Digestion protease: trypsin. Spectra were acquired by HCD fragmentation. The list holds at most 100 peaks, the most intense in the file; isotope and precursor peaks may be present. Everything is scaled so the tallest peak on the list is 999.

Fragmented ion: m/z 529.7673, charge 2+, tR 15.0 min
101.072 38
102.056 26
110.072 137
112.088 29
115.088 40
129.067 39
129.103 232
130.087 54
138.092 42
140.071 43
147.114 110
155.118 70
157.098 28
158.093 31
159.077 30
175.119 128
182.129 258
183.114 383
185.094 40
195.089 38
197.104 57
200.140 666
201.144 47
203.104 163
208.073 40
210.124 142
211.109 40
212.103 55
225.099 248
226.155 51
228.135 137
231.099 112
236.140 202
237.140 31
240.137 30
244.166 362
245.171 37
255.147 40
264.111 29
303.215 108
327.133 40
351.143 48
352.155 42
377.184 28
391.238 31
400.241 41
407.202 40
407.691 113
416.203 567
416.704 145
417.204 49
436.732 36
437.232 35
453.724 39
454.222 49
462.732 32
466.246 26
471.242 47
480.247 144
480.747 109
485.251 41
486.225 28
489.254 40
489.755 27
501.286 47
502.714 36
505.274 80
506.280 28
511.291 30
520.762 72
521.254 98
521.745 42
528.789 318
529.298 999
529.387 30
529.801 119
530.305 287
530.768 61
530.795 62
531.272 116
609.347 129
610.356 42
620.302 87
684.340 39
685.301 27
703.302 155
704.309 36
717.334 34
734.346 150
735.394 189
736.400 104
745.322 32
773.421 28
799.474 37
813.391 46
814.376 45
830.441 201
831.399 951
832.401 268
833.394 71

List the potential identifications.
QVPNDSDRK
Confidence in the match: 99%

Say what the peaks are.
y1 = 147.114; y2 = 303.215; y4 = 505.274; y5 = 620.302; y6 = 734.346; y7 = 831.399; y7^2+ = 416.203; b2 = 228.135; y1-H2O = 129.103; y1-NH3 = 130.087; y7-H2O = 813.391; y7-NH3 = 814.376; y7-NH3^2+ = 407.691; b2-H2O = 210.124; b2-NH3 = 211.109; a1 = 101.072; a2 = 200.140; precursor-H2O^2+ = 520.762; precursor-NH3^2+ = 521.254; int(PN) = 212.103; int(PND) = 327.133; imm(R-NH3) = 112.088; a2 13C = 201.144; y7^2+ 13C = 416.704; y7^2+ 13C2 = 417.204; y4 13C = 506.280; y7 13C = 832.401

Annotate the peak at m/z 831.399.
The peak at m/z 831.399 comes from y7, that is, the last 7 residues (PNDSDRK), charge 1+.

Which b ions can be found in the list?
b2.

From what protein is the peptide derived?
LYR motif-containing protein 2 (LYRM2, Q9NU23), residues 35 to 43.